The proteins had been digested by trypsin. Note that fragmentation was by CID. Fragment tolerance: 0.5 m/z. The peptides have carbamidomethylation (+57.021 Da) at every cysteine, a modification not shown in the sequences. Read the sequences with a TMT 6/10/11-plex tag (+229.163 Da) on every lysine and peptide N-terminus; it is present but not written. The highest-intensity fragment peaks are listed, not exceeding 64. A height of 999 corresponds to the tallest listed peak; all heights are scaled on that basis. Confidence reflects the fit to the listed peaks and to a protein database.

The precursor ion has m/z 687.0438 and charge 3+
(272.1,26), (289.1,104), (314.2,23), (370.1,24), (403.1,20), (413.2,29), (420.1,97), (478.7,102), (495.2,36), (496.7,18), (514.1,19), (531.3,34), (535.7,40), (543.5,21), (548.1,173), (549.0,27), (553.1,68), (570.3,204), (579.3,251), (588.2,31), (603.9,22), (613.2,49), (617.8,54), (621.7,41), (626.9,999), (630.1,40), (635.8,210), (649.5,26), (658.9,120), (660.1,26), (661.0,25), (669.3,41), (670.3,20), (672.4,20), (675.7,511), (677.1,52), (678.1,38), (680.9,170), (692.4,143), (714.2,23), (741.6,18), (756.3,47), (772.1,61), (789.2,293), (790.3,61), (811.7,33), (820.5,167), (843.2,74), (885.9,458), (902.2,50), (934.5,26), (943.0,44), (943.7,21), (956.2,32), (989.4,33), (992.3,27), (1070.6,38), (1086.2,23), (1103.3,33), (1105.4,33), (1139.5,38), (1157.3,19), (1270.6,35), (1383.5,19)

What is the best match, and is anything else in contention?
ANVISELNSILQQMNR
Estimated confidence: 0.99
Runners-up: none close

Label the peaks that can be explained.
y2 at 289.1; y3 at 420.1; y4 at 548.1; y6 at 789.2; y7 at 902.2; y8 at 989.4; y8^2 at 495.2; y9 at 1103.3; b3 at 514.1; b5 at 714.2; b6 at 843.2; b7 at 956.2; b7^2 at 478.7; b8 at 1070.6; b8^2 at 535.7; b9^2 at 579.3; b10 at 1270.6; b10^2 at 635.8; b11 at 1383.5; b11^2 at 692.4; b12^2 at 756.3; b13^2 at 820.5; b14^2 at 885.9; b15^2 at 943.0; y2-17 at 272.1; y5-17 at 658.9; b9-18 at 1139.5; b9-18^2 at 570.3; b10-18^2 at 626.9; prec-18^3 at 680.9; y4+i at 549.0; y5-17+i at 660.1; y6+i at 790.3

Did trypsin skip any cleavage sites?
None were missed.